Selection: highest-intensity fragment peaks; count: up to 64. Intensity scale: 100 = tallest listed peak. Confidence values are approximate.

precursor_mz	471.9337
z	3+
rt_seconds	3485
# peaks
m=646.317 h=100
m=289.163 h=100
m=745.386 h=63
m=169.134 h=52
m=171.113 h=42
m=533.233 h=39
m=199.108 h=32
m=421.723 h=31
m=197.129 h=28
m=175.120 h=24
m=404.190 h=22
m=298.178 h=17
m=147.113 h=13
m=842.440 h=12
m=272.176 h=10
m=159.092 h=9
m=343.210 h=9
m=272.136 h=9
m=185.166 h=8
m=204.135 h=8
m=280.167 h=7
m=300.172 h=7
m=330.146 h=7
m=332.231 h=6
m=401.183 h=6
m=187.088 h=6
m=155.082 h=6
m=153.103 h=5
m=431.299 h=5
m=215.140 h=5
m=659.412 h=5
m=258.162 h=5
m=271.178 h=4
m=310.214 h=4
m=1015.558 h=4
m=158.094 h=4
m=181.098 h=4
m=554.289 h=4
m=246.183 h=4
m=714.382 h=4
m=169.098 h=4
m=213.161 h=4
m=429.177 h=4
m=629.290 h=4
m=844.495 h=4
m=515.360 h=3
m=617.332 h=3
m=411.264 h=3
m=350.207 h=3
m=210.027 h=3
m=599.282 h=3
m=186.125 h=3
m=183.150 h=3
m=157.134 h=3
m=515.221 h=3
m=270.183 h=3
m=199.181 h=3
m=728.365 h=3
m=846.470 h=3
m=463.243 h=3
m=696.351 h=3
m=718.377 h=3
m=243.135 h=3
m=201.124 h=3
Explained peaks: y1 = 147.113, a2 = 272.176, imm W = 159.092, b2 = 300.172, y2 = 332.231, y3 = 431.299, y5 = 659.412, y9 = 1015.558, y7 = 844.495
Matches:
* LWVGNGQDIVK(cam)K (prob. 30%)
* LWVGNGQDIVKK(cam) (prob. 10%)
* other (prob. 60%)
Precursor neutral mass: 1412.779 Da

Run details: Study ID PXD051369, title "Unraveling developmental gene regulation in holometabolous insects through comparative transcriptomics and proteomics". The material is from Bombyx mori. Sample details: material: whole animal; time: pupa, day 3 post-pupation; stage: pupa. Cleavage enzyme: trypsin. Spectra were recorded on Orbitrap Exploris 480 using HCD fragmentation.